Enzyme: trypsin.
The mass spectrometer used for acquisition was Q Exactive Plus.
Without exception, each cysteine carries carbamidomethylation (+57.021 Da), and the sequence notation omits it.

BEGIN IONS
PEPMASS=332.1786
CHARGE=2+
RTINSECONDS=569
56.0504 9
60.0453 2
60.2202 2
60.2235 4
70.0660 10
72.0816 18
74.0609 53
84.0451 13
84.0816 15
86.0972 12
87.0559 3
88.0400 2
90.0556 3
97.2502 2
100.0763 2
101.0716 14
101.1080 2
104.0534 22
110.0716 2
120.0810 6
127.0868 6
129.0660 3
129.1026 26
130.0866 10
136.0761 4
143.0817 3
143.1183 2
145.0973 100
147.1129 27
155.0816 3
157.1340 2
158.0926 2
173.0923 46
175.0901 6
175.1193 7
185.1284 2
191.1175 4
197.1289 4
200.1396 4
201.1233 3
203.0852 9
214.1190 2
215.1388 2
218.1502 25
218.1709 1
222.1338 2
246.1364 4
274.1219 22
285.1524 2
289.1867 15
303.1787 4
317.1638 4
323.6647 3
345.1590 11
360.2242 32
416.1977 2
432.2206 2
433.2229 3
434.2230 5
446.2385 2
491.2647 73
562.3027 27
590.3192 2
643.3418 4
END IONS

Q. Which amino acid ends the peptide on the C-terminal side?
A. Lysine, i.e. K.

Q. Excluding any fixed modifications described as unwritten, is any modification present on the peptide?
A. The answer is no.

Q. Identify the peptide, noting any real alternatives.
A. TAMAAAK
Chance of being right: 0.99

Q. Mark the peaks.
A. 145.0973 (a_2), 491.2647 (y_5), 74.0609 (a_1), 173.0923 (b_2), 360.2242 (y_4), 562.3027 (y_6), 147.1129 (y_1), 129.1026 (y_1-H2O), 218.1502 (y_2), 104.0534 (imm. M), 274.1219 (internal AMA), 289.1867 (y_3), 84.0816 (imm. K-NH3), 345.1590 (internal AMAA), 130.0866 (y_1-NH3), 203.0852 (internal AM), 175.0901 (internal AM-CO), 200.1396 (y_2-H2O), 246.1364 (y_5^2+), 143.0817 (internal AA), 155.0816 (b_2-H2O), 323.6647 (parent-NH3^2+), 201.1233 (y_2-NH3), 101.1080 (imm. K), 214.1190 (internal AAA)

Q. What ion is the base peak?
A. At m/z 145.0973: a_2, corresponding to the first 2 residues (TA), charge 1+, minus CO.

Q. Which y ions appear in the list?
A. y1, y2, y3, y4, y5 and y6.

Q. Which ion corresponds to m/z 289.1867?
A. m/z 289.1867: y_3, the last 3 residues (AAK), charge 1+.